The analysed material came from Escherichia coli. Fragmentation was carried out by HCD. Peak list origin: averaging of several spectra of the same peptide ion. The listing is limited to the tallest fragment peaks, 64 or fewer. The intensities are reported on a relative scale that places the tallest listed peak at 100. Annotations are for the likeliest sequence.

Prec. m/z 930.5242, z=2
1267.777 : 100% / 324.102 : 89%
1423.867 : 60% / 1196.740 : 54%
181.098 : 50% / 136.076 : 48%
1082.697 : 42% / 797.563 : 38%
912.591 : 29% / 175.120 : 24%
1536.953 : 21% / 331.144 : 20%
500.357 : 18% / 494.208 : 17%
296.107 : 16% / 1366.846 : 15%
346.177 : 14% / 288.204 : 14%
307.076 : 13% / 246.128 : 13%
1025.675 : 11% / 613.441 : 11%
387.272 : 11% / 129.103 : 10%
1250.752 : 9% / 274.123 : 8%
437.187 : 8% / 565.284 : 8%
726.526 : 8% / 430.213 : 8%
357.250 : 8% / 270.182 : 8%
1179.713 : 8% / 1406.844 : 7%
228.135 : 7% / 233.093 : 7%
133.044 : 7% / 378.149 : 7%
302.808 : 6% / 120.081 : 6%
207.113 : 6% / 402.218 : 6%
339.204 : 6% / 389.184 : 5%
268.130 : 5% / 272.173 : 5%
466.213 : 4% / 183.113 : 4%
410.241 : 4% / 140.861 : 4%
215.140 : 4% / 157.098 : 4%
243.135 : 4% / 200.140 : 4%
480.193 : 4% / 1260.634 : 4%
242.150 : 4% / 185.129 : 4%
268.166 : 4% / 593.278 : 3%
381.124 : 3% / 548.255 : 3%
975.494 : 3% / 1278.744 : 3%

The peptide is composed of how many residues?
The peptide is 17 residues long.

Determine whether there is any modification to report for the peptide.
Yes. Modification list: carbamidomethylation on C2.

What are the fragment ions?
y1 +R	175.120
y2 +L	288.204
y3 +V	387.272
y4 +L	500.357
y5 +I	613.441
y6 +L	726.526
y7 +A	797.563
y8 +D	912.591
y9 +L	1025.675
y10 +G	1082.697
y11 +N	1196.740
y12 +A	1267.777
y13 +V	1366.846
y14 +G	1423.867
y15 +I	1536.953
b2 +YC[+57.0215]	324.102
b3 +I	437.187
b4 +G	494.208
b5 +V	593.278
y11-NH3	1179.713
y12-NH3	1250.752
y14-NH3	1406.844
a2	296.107
a4	466.213
a5	565.284
int. GV-CO	129.103
int. GV	157.098
int. AL	185.129
int. GVA	228.135
int. C[+57.0215]I-CO	246.128
int. IGV	270.182
int. C[+57.0215]I	274.123
int. C[+57.0215]IG	331.144
int. C[+57.0215]IGV	430.213
immonium C(cam)	133.044
immonium Y	136.076

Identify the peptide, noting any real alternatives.
* YC[+57.0215]IGVANGLDALILVLR | 99%

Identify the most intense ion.
The annotation at m/z 1267.777 is y12, which stands for the last 12 residues (ANGLDALILVLR), charge 1+.

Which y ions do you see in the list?
y1, y2, y3, y4, y5, y6, y7, y8, y9, y10, y11, y12, y13, y14 and y15.